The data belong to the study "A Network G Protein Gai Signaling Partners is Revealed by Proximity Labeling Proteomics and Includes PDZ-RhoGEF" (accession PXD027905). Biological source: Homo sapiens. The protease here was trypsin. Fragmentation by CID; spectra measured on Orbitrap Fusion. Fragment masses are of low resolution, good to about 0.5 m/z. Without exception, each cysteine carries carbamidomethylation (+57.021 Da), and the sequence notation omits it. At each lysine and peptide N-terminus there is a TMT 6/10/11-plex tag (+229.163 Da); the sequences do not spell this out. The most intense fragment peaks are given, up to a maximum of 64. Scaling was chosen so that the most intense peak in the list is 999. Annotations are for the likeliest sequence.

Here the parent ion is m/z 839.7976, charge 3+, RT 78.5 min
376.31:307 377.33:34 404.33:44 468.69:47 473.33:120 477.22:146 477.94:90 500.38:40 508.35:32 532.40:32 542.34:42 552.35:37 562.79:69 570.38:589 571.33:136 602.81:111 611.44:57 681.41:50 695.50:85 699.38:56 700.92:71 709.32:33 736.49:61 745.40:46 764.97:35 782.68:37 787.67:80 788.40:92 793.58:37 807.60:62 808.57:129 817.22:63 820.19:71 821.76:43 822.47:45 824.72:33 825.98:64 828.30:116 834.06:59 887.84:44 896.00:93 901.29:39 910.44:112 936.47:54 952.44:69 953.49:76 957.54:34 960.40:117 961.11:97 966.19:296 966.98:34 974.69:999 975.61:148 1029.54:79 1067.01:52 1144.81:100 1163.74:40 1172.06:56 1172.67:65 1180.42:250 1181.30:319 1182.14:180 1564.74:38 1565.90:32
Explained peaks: [(974.69, "b16^2"), (570.38, "y3"), (376.31, "y1"), (477.22, "b6^2"), (571.33, "y3 iso1"), (473.33, "y2"), (910.44, "b15^2"), (602.81, "b9-NH3^2 or b9-H2O^2"), (1029.54, "y7"), (953.49, "b6"), (699.38, "y4"), (936.47, "b6-NH3"), (681.41, "y4-H2O"), (542.34, "b2"), (1564.74, "y13"), (552.35, "y3-H2O"), (377.33, "y1 iso1"), (1565.90, "y13 iso1")]
Sequences that fit:
  RRPQGEGPNPVAGSWEPPK - confident, 98%
Modified residues: only the fixed ones
Protein: Tumor necrosis factor receptor superfamily member 3 (LTBR, P36941)
Position in protein: 264-282
Stretches of unproven order: R1-R2, P3-E6, G7-A12, G13-W15